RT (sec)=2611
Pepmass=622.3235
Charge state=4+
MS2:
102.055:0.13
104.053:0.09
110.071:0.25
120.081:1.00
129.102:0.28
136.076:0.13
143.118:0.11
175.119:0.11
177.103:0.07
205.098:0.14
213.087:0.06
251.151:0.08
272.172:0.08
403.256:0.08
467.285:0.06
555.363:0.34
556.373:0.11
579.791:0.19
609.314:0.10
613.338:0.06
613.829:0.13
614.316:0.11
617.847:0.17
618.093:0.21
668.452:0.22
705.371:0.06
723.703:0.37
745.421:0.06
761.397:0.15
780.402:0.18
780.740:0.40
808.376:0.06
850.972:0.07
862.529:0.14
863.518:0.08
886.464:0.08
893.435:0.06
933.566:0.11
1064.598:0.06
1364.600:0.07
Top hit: FGIGEQEREAASFMAGHLGLIPR - 99%
Molecular formula: C110H172N32O32S | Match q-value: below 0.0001 | Organism: Akkermansia muciniphila | Neutral mass: 2485.265 Da | Order not shown by the fragments: G4-F13, G19-I21
Fragment assignments: 102.055 [E immonium] | 104.053 [M immonium] | 110.071 [H immonium] | 120.081 [F immonium] | 175.119 [y1] | 177.103 [a2] | 205.098 [b2] | 251.151 [HL internal] | 272.172 [y2] | 403.256 [y7++] | 467.285 [y9++] | 555.363 [y5] | 668.452 [y6] | 723.703 [y20+++] | 761.397 [y21+++] | 780.402 [y22+++] | 780.740 [y22+++ iso1] | 862.529 [y8] | 933.566 [y9] | 1064.598 [y10]

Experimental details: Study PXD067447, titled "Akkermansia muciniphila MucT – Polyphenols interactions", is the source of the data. The sample under study is from Akkermansia muciniphila ATCC BAA-835. Experimental condition: strain: MucT (ATCC BAA-835); material: cells; medium: basal medium; treatment: vehicle control; time: 21 h. The enzyme used for digestion was trypsin. Tandem mass spectra were obtained on Orbitrap Exploris 480 by means of HCD fragmentation.